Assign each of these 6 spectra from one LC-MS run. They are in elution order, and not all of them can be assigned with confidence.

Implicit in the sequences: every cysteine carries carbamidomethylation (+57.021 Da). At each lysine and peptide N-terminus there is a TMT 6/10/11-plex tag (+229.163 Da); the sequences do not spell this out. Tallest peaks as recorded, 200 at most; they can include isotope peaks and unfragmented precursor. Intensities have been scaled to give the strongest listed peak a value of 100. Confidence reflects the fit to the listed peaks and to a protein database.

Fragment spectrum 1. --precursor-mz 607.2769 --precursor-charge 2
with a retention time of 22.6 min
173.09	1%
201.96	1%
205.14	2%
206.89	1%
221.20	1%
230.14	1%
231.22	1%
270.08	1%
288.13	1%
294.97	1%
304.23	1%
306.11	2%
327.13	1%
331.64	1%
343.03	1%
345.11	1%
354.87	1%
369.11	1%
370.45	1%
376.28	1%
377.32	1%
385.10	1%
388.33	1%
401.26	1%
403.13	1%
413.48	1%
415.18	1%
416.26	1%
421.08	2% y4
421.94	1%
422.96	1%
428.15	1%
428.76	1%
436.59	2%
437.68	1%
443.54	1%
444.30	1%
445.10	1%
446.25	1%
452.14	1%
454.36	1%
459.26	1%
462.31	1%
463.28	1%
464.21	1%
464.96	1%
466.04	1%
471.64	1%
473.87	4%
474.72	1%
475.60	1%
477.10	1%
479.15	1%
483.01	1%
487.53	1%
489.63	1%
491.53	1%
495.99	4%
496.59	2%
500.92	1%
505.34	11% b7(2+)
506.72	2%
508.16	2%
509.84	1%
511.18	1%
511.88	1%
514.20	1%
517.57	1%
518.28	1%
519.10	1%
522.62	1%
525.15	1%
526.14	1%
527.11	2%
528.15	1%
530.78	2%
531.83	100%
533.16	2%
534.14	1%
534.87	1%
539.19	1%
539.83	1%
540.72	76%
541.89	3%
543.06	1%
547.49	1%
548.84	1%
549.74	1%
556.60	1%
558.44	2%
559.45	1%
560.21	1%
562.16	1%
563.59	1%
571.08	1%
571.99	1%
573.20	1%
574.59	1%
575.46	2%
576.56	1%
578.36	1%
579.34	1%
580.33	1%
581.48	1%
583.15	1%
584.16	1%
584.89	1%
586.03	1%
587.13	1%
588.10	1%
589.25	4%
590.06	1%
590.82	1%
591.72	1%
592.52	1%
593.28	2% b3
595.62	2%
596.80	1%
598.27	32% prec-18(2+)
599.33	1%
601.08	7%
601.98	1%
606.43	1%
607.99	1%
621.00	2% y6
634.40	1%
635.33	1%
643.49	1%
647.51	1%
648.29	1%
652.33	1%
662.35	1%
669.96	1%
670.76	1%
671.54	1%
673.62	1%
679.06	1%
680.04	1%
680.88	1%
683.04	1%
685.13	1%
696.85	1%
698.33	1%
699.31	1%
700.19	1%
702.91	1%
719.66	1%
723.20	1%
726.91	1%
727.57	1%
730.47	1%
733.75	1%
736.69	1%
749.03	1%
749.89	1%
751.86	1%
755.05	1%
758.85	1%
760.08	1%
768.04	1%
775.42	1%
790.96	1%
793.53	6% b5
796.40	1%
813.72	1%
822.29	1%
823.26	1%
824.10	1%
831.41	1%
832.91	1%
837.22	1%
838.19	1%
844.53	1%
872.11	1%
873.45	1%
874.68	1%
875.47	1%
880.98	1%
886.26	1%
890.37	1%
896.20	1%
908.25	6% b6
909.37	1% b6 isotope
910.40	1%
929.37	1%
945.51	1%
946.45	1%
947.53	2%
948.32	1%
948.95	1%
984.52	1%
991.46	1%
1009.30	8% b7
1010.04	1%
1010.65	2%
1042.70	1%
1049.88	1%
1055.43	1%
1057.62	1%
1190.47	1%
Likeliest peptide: M(ox)SESLDTAD
Est. probability: 85%
Elemental formula: C45[13C]4H81N10[15N]O22S | Measured neutral mass: 1212.539 Da

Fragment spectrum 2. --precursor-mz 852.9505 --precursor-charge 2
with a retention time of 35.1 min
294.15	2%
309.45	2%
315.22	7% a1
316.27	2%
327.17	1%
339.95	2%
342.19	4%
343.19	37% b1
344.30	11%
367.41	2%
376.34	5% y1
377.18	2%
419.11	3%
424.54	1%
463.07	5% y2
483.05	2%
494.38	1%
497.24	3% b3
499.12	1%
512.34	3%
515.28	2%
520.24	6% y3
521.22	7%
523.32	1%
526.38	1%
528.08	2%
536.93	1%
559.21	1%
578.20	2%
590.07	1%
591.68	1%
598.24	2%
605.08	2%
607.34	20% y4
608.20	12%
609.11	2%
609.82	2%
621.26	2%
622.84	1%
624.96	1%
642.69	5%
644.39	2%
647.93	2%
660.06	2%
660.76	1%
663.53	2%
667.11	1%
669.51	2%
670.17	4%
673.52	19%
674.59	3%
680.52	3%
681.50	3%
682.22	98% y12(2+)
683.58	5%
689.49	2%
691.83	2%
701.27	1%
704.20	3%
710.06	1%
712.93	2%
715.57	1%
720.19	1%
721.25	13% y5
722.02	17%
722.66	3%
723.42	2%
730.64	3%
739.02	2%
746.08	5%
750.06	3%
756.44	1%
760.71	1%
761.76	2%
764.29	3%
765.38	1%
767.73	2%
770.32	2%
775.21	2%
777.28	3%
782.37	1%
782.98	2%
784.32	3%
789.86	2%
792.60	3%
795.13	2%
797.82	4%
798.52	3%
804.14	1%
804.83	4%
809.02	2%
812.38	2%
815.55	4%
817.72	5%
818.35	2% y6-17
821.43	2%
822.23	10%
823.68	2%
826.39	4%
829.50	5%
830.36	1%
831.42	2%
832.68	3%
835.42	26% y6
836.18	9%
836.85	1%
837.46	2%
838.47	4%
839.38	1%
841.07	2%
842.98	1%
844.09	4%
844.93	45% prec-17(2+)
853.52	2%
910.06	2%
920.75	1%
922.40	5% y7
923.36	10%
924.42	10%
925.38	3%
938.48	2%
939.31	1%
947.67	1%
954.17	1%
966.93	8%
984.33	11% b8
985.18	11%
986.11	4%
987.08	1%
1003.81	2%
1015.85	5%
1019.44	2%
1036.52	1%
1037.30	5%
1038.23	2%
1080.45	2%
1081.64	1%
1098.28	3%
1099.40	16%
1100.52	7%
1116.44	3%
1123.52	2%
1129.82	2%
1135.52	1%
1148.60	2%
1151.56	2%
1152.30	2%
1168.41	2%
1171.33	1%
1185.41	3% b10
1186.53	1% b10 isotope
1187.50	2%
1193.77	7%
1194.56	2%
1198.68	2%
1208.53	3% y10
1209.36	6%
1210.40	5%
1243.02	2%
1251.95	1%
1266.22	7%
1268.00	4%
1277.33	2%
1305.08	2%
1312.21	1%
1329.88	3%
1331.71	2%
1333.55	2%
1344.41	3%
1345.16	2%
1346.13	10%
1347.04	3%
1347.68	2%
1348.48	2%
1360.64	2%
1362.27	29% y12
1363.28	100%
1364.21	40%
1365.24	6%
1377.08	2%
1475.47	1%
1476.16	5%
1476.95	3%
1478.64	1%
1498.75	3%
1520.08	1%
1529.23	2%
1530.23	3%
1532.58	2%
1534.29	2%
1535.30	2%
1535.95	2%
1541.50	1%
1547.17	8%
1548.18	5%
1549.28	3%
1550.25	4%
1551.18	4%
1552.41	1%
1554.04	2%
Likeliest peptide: LPGGN(deam)NSNNSGSK
Est. probability: 45%
Other possibilities: LPGGNN(deam)SNNSGSK (30%); LPGGNNSN(deam)NSGSK (20%)
The doubt is over which residue is modified.
Measured neutral mass: 1703.886 Da

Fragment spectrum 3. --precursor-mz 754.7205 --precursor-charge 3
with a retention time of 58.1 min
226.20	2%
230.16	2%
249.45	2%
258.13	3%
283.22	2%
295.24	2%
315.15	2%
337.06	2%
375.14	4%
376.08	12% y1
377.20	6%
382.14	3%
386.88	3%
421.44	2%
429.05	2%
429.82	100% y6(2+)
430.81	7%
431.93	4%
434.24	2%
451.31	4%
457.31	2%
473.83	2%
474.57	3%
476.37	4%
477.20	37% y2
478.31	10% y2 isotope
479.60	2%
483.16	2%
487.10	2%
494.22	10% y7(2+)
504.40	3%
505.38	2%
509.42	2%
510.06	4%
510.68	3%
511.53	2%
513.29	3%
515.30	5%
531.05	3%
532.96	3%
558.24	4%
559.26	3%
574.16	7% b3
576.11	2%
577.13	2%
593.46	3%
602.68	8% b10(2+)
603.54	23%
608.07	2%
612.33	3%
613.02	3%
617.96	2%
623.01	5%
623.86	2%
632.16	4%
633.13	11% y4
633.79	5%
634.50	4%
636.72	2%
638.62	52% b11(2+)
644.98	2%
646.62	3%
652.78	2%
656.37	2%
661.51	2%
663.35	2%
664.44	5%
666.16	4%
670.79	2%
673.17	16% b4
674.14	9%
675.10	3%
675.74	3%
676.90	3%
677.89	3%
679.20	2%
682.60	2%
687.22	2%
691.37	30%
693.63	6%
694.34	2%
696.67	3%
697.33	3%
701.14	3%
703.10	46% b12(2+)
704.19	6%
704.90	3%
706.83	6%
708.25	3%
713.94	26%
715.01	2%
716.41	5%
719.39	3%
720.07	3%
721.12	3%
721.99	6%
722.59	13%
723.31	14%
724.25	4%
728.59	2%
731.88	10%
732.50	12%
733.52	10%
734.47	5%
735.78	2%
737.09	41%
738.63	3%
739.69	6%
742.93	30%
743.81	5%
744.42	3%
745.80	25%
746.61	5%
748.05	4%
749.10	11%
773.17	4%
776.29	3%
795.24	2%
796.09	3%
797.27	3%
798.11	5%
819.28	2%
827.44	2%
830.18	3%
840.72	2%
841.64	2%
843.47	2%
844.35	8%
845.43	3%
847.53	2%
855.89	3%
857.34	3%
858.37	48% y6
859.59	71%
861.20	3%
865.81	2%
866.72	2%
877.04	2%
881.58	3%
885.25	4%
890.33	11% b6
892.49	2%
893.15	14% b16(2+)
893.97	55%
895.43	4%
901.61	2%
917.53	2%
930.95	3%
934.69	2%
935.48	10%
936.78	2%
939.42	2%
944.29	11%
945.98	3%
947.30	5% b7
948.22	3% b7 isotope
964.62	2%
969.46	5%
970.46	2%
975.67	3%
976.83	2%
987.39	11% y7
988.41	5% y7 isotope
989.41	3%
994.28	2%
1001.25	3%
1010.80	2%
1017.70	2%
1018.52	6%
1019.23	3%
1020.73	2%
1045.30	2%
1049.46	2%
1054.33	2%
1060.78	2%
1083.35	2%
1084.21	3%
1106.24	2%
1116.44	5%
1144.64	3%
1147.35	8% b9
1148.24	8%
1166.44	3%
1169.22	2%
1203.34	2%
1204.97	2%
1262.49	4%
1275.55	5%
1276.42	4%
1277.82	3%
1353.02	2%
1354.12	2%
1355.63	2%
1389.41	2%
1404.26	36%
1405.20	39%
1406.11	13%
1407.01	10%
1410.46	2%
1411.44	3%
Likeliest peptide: QN(deam)TVGCGAEGAEPQGVTK
Est. probability: 65%
Other possibilities: Q(deam)NTVGCGAEGAEPQGVTK (30%)
The doubt is over which residue is modified.
Measured neutral mass: 2261.140 Da

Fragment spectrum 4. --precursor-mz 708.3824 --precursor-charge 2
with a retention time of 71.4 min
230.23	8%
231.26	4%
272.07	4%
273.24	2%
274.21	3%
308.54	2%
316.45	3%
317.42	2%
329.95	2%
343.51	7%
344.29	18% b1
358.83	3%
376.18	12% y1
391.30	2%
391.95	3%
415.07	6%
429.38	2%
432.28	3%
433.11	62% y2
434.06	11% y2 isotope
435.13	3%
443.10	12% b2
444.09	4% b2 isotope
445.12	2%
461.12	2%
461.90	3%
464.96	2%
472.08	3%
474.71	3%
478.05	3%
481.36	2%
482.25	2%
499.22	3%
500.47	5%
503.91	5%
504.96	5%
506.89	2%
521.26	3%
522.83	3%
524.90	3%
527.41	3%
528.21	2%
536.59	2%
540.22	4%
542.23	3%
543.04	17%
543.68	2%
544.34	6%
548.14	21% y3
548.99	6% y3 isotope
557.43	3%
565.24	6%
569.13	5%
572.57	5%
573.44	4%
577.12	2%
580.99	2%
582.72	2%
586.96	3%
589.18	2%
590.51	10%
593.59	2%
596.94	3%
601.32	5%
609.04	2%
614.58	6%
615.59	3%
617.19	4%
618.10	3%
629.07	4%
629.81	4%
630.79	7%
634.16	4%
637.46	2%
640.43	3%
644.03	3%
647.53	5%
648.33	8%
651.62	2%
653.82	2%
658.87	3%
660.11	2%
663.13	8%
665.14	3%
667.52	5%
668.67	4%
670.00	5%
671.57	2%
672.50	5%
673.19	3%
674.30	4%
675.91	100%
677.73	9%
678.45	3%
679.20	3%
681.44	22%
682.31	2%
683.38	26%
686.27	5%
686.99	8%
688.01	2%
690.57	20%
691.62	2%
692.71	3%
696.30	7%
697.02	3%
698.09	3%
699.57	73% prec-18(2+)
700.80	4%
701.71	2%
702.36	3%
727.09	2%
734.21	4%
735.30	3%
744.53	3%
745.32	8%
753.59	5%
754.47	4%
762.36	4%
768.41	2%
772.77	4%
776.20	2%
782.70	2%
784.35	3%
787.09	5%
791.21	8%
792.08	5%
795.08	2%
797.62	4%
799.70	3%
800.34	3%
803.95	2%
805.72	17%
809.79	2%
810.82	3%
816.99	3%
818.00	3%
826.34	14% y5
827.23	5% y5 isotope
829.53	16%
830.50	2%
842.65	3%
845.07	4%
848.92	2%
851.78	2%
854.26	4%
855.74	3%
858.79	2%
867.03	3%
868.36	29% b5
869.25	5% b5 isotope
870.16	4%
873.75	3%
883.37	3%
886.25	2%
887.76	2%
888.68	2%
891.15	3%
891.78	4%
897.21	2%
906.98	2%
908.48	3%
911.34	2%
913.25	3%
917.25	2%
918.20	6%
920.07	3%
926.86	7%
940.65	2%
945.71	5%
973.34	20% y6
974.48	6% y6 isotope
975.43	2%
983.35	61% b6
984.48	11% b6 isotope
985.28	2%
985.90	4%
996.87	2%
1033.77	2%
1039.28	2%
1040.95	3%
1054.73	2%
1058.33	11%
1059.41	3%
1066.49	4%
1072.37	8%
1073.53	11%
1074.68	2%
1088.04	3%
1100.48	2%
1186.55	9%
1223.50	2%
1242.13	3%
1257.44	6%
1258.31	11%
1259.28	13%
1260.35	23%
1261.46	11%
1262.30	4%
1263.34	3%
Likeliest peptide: NVFYDN(deam)GK
Est. probability: 99%
Elemental formula: C59[13C]8H100N12[15N]2O19 | Measured neutral mass: 1414.750 Da

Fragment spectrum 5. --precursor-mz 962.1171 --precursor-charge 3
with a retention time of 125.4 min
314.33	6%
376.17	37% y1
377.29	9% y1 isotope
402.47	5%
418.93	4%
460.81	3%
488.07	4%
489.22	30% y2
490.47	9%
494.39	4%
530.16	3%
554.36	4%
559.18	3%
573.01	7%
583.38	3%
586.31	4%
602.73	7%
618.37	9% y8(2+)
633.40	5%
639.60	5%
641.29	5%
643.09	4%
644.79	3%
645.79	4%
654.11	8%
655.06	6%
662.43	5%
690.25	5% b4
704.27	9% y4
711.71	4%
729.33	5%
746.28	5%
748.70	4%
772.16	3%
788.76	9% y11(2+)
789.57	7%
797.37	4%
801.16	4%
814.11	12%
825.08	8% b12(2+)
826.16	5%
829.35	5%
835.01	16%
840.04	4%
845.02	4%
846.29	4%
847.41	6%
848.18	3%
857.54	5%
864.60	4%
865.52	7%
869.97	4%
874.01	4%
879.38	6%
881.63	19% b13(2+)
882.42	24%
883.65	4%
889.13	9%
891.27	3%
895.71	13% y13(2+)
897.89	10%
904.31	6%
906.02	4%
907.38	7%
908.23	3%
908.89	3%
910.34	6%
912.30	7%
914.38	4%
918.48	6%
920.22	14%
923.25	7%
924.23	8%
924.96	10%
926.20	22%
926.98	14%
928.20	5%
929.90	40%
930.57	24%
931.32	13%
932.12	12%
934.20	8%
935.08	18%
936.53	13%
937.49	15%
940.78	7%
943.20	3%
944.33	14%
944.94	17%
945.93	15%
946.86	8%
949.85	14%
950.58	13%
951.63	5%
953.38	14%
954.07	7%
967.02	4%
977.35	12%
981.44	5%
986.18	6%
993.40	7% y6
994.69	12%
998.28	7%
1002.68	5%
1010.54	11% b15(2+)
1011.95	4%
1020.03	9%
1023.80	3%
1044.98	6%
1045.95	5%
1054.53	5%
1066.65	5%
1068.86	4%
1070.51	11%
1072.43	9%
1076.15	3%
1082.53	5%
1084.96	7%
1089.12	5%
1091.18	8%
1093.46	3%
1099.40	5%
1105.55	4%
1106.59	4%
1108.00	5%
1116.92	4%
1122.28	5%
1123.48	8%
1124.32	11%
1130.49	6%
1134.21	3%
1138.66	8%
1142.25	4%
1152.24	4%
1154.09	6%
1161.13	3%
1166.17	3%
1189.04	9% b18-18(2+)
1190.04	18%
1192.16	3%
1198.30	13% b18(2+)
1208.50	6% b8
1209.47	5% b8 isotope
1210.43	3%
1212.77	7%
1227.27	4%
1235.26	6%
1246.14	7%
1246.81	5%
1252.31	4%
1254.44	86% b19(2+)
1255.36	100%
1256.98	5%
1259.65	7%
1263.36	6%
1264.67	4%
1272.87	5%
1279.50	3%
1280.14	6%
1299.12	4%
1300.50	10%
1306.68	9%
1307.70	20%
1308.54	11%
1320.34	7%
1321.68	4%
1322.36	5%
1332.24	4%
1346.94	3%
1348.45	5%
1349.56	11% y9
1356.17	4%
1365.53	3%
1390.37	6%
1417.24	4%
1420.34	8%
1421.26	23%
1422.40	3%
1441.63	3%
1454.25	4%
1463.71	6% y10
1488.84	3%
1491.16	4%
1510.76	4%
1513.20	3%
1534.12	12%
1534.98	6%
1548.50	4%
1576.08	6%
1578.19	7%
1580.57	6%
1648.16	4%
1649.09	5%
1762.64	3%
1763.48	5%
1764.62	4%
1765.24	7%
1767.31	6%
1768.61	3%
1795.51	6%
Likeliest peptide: CGNEDCENVLNNLEECSQIK as its M+1 isotope
Est. probability: 90%
Elemental formula: C110[13C]8H193N31[15N]2O44S3 | Measured neutral mass: 2883.329 Da (M+1 peak)

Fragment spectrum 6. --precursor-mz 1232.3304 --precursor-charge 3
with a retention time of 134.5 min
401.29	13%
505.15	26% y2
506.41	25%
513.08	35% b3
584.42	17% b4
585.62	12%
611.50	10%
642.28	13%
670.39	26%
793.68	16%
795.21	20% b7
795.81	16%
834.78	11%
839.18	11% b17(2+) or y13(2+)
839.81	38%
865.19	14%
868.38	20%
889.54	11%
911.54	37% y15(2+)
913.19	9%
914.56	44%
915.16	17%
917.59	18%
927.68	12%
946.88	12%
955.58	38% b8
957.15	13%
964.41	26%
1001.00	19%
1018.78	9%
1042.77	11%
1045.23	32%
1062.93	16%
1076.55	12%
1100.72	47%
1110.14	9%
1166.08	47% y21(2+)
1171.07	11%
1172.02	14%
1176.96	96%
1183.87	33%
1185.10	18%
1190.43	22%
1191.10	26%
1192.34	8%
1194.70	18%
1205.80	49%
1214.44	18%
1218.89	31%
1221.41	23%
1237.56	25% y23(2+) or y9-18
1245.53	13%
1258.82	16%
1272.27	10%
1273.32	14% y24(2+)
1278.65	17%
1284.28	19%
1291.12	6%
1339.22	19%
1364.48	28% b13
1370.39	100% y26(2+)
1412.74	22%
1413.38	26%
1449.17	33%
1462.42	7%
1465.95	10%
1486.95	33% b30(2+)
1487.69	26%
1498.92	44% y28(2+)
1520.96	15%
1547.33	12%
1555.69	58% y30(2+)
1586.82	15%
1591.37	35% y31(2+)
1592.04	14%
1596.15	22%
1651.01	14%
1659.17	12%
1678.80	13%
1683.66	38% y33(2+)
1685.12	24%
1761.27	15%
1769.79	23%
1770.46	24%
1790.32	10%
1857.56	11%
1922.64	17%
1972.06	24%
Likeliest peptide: VALAGGPCPPASGPASGPVSGPPVERPPLATDEK as its M+1 isotope
Est. probability: 85%
Elemental formula: C157[13C]8H267N41[15N]2O50S | Measured neutral mass: 3693.969 Da (M+1 peak)

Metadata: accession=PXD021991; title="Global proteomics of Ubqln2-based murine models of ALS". The study covers Homo sapiens and Mus musculus. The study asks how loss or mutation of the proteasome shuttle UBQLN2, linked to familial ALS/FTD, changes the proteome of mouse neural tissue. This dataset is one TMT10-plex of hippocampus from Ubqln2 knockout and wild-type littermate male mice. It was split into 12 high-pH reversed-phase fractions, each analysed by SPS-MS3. The sample: material: hippocampus; tmt channels: Ubqln2 knockout and wild type littermates mixed; method: TMT10-plex SPS-MS3, Orbitrap Fusion; fraction: 7. For digestion, trypsin was used. MS2 fragmentation method: CID. Fragment masses are of low resolution, good to about 0.5 m/z.